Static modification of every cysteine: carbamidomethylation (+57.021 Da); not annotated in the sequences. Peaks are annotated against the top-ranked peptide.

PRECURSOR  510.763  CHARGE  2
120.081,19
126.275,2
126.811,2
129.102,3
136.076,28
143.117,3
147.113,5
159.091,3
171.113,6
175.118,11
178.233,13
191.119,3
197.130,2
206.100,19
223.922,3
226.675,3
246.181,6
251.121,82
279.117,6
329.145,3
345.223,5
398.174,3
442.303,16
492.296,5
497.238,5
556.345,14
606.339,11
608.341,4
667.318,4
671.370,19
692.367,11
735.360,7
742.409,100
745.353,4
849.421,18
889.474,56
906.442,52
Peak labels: 147.11 (y1); 246.18 (y2); 442.30 (y4); 556.35 (y5); 671.37 (y6); 742.41 (y7); 889.47 (y8); 279.12 (b2); 129.10 (y1-H2O); 251.12 (a2); 197.13 (PV internal); 120.08 (immonium F)
First choice: MFADNPVVK
Confidence: confident
Calculated monoisotopic mass: 1019.5110 Da
Matched intensity: 59%
Backbone bonds with an ion: 7 of 8
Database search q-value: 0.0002
Source protein: Uncharacterized protein LOC113502290 isoform X1 (LOC113502290, A0A7E5WHH4)
Residues: 780-788

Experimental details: Species listed for the study: Spodoptera frugiperda and Trichoplusia ni. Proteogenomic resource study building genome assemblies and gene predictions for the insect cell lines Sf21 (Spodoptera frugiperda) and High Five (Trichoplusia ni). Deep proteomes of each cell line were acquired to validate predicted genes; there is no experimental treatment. Sample details: strain: High Five; material: cells; extract: tryptic peptides, high pH reversed-phase prefractionated; method: MaxQuant Andromeda peak list, HCD FTMS. Protease for the digest: trypsin. Fragment m/z values are singly charged equivalents where a charge could be assigned, and as recorded otherwise.